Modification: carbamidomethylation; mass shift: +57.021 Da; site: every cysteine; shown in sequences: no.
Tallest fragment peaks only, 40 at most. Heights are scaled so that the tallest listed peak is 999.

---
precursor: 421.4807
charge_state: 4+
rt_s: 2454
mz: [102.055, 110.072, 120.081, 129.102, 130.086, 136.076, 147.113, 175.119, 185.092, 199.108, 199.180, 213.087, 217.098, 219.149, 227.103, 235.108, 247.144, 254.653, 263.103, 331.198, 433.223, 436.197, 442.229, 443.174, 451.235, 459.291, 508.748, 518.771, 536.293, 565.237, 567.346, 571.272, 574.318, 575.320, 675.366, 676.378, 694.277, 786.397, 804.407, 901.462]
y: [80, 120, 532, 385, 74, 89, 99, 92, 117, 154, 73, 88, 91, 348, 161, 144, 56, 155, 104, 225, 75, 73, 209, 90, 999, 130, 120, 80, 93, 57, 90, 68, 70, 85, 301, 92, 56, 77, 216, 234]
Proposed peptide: LREHLLKVEETCR (90%)
PTMs: only the fixed ones; Intensity explained: 10%; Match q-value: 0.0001; Source protein: Stathmin (DPMN_091317, A0A9D4KZB6); Location: 156-168; Measured neutral mass: 1681.894 Da
What each peak is: {"Imm-E": 102.06, "Imm-H": 110.07, "y1": 175.12, "y3": 436.20, "b4": 536.29, "y4": 565.24, "y9++": 574.32, "y5": 694.28}
Likely co-fragmented peptide: VFDPETDKPSK/3 at m/z 421.55, with y1 147.11, b2 247.14, y3 331.20, y4 459.29, y6 675.37, y7 804.41, y8 901.46

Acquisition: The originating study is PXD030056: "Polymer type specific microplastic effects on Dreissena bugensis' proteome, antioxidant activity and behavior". Organism(s): Dreissena rostriformis bugensis. Sample conditions: material: digestive gland. Protease used: trypsin. These spectra were measured on Q Exactive HF-X.